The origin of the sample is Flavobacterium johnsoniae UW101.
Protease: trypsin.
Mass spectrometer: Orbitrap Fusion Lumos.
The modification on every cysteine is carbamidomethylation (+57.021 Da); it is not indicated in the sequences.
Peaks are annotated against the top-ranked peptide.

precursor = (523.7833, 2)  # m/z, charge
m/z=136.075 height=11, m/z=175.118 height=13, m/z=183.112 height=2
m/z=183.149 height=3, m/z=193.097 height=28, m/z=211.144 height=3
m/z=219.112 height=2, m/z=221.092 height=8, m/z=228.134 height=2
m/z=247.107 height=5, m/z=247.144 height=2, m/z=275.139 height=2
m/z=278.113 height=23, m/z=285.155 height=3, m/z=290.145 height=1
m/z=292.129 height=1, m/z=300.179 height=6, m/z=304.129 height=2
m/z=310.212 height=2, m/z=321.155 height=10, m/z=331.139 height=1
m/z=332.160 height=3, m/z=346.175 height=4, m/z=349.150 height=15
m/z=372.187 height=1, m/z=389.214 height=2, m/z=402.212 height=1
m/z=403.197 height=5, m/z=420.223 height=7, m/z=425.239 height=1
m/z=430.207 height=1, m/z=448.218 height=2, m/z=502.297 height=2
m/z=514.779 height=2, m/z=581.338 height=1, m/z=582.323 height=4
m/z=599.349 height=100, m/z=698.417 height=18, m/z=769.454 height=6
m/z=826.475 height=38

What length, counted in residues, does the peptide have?
Length: 10 residues.

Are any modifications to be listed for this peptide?
Negative.

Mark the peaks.
ion	m/z
immonium Y	136.075
y1	175.118
PI-CO internal	183.149
a2	193.097
PI internal	211.144
b2	221.092
GAV internal	228.134
b3	278.113
y2	290.145
YGA internal	292.129
y5 2+	300.179
VPI internal	310.212
a4	321.155
b4-H2O	331.139
b4	349.150
y3-NH3	372.187
y3	389.214
a5	420.223
PIVD internal	425.239
b5-H2O	430.207
b5	448.218
y4	502.297
p-H2O 2+	514.779
y5-H2O	581.338
y5-NH3	582.323
y5	599.349
y6	698.417
y7	769.454
y8	826.475

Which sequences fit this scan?
1) GYGAVPIVDR 0.99

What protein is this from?
RagB/SusD domain protein (Fjoh_3524, A5FE35), residues 157 to 166.

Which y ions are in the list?
y1, y2, y3, y4, y5, y6, y7 and y8.

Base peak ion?
m/z 599.349 = y5; the last 5 residues (PIVDR), charge 1+.

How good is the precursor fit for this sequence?
The calculated m/z is 523.7851, so the error is -3.4 ppm.